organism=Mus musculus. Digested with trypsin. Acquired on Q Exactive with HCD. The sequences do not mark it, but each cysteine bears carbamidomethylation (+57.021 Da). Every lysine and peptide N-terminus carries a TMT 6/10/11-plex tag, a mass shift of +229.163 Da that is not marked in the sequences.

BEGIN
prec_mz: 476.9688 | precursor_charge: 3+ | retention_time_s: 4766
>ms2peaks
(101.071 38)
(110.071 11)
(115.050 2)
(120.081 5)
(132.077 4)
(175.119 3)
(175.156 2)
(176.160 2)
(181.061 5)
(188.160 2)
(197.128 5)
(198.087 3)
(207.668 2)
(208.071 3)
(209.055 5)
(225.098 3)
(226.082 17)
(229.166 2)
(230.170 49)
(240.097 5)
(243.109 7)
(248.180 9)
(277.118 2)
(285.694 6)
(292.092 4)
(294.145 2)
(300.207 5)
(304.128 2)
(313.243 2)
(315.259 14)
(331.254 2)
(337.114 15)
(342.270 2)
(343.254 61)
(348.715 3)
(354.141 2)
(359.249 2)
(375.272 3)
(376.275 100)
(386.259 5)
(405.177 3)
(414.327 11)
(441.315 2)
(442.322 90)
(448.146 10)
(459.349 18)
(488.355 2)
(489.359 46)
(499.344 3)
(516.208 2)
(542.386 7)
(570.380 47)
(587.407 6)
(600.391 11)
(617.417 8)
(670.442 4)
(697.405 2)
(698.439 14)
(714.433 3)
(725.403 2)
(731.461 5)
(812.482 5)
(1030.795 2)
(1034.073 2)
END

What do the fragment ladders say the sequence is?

The precursor m/z of 476.9688 at charge 3+ translates to a neutral mass of 1427.885 Da.

The y ladder begins at 19.018 (water plus a proton) and is read from the C-terminus:
y1 376.275: +357.257 = K(+229.16)
y2 489.359: +113.084 = L/I
y3 617.417: +128.058 = Q
y4 731.461: +114.044 = N
What is left from the last y ion to MH+: 697.43 = a gap that this step does not resolve

b series read N-terminus first; origin at a proton (1.007):
b1 343.254: +342.247 = L/I with the terminal +229.16
b2 442.322: +99.068 = V
b3 570.380: +128.058 = Q
b4 698.439: +128.059 = Q
b5 812.482: +114.043 = N
Last b ion to whole peptide (MH+, less water): 598.40 = a gap that this step does not resolve

Answer: the peptide is LVQQNQLK, with calculated mass 1427.887 Da. The masses do not tell L from I, so that choice is not read from the ladders.

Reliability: high, 99%
Assigned peaks: y1 (376.275); b2 (442.322); b1 (343.254); intact tag (230.170); b3 (570.380); y2 (489.359); Imm-Q (101.071); a1 (315.259); b4 (698.439); a2 (414.327); y3-NH3 (600.391); y3 (617.417); a3 (542.386); internal QN (243.109); b5 (812.482); y4 (731.461); a4 (670.442); y4-NH3 (714.433); y1-NH3 (359.249)